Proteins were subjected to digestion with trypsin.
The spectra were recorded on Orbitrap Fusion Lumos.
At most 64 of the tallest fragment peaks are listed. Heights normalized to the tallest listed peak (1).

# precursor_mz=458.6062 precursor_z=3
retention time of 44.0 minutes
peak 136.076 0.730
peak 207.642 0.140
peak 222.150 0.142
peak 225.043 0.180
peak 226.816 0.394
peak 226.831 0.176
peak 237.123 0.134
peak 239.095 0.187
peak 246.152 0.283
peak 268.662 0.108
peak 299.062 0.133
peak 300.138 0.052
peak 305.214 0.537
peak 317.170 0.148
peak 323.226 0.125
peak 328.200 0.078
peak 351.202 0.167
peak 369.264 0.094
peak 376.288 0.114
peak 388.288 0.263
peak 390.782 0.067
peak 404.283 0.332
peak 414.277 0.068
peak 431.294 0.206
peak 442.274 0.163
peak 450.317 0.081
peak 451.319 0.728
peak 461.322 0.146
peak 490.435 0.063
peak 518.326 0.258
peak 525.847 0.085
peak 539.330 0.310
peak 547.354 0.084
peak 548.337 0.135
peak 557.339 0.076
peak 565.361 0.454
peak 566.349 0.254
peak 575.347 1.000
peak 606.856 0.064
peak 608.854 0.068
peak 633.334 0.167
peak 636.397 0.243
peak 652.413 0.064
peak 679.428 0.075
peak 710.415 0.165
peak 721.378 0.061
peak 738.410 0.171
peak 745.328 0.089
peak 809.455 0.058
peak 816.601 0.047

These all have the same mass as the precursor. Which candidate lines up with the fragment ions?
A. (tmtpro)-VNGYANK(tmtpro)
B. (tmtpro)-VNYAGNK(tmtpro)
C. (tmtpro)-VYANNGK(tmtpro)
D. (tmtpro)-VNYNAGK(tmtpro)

Selected: A, (tmtpro)-VNGYANK(tmtpro). b and y ions matched to peaks: 8 for A, 5 for B, 2 for C and 3 for D.

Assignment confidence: 99%
Assignments: {"136.076": "imm Y", "305.214": "intact tag", "376.288": "a1", "404.283": "b1", "451.319": "y1", "518.326": "b2", "547.354": "a3", "548.337": "y2-NH3", "557.339": "b3-H2O", "565.361": "y2", "575.347": "b3", "636.397": "y3", "710.415": "a4", "721.378": "b4-NH3", "738.410": "b4", "809.455": "b5"}